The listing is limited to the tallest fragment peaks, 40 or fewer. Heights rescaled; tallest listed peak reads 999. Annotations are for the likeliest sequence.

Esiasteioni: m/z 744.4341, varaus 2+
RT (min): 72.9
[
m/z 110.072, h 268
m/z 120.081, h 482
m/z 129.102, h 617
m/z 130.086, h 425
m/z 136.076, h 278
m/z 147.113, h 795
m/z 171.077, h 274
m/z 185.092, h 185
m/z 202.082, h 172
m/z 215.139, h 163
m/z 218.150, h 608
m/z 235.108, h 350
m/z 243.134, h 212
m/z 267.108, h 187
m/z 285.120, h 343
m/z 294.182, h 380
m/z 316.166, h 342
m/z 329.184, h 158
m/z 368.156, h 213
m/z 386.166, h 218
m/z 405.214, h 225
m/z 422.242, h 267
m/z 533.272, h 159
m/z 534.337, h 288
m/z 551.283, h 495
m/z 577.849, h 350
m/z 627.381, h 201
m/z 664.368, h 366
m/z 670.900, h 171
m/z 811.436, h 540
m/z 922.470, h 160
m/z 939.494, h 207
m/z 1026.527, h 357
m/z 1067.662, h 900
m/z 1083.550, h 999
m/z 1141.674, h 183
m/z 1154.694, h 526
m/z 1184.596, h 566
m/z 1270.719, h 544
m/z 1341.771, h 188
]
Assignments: 147.113 y1 +K, 218.150 y2 +A, 1067.662 y10, 534.337 y10(2+), 1154.694 y11 +S, 577.849 y11(2+), 627.381 y12(2+) +V, 670.900 y13(2+) +S, 235.108 b2 +FS, 1141.674 b11, 1270.719 b12 +E, 129.102 y1-H2O, 130.086 y1-NH3, 329.184 y3-H2O, 316.166 b3-H2O, 185.092 SP internal, 120.081 F immonium
Assignment: FSVSPVVRVAVEAK 99%
Modifications: none
Molecular formula: C68H114N18O19
Calculated monoisotopic mass: 1486.8508 Da
Mass error: +1.9 ppm
Share of listed intensity explained: 50%
Backbone bonds with an ion: 7 of 13
Residues whose order the peaks leave open: P5-V11
Further peaks fit a co-eluting peptide: GGSTTGSQFLEQFK (2+), giving 202.082 b3, 294.182 y2, 422.242 y3, 551.283 y4, 664.368 y5, 811.436 y6, 939.494 y7, 1026.527 y8, 1083.550 y9, 1184.596 y10

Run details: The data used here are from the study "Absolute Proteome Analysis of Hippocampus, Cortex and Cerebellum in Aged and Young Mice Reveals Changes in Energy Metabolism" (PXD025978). organism=Mus musculus. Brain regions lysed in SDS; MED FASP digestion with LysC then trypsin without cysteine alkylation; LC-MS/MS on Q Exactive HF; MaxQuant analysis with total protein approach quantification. Experimental condition: strain: C57BL/10J; extract: SDS lysate, MED FASP LysC and trypsin digest. Protein digestion was performed with trypsin. Run on Q Exactive HF, fragmented with HCD.